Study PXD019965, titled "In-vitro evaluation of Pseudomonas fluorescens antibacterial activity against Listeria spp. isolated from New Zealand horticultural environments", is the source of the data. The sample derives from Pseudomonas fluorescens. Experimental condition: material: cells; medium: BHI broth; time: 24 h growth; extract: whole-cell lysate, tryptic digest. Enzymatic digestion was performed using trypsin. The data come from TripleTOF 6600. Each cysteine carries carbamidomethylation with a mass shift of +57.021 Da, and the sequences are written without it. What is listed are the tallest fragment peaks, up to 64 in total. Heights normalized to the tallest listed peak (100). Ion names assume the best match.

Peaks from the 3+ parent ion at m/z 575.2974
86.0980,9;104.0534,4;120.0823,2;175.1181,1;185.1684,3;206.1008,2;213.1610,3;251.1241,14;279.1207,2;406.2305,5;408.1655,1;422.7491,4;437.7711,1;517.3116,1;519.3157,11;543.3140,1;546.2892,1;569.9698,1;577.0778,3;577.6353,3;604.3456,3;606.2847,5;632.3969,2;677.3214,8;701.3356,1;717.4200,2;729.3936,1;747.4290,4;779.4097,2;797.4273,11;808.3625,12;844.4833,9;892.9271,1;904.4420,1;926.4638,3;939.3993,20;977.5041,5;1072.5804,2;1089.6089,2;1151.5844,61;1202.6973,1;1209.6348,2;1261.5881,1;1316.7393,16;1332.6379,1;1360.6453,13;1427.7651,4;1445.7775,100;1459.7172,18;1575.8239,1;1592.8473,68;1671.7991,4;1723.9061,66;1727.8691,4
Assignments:
175.1181	y1 +R
517.3116	y4 +QTL
604.3456	y5 +S
717.4200	y6 +L
1089.6089	y9 +TDR
1202.6973	y10 +L
1316.7393	y11 +N
1445.7775	y12 +E
1592.8473	y13 +F
279.1207	b2 +MF
408.1655	b3 +E
1072.5804	y9-NH3
1427.7651	y12-H2O
1575.8239	y13-NH3
251.1241	a2
86.0980	immonium L/I
104.0534	immonium M
120.0823	immonium F
Proposed sequence: MFENLTDRLSQTLR (confidence 99%)
Mods: none
Mass error: -1.1 ppm
Share of listed intensity explained: 44%
Cleavages seen: 9 of 13